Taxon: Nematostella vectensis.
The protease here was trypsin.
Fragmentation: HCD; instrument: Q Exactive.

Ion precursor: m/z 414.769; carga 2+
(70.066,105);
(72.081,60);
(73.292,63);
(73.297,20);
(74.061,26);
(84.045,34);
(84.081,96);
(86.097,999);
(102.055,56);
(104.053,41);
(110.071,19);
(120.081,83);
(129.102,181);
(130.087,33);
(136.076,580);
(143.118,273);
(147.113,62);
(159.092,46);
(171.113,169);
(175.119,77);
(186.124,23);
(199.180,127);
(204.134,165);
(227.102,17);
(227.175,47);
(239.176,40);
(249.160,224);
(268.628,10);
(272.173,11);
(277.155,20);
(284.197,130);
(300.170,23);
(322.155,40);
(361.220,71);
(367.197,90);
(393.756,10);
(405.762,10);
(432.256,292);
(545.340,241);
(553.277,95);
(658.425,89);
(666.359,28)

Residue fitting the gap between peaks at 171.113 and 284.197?
A residue mass of 113.084, that of leucine or isoleucine (L/I), matches the observed gap of 113.084.

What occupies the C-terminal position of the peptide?
The residue is arginine (R).

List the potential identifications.
GLLLASVR (prob. 0.98)

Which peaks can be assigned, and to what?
{"imm(L/I)": 86.097, "y4": 432.256, "a2": 143.118, "y5": 545.340, "b2": 171.113, "b3": 284.197, "int LL-CO": 199.180, "y6": 658.425, "y1": 175.119, "y3": 361.220, "imm(V)": 72.081, "int LL": 227.175, "precursor-H2O++": 405.762}

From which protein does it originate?
3-methyl-2-oxobutanoate dehydrogenase (2-methylpropanoyl-transferring) (NEMVEDRAFT_v1g222088, A7T476), residues 153 to 160.

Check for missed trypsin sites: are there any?
No missed cleavages.

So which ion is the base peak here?
The ion observed at m/z 86.097 is imm(L/I). It represents the immonium ion of leucine or isoleucine.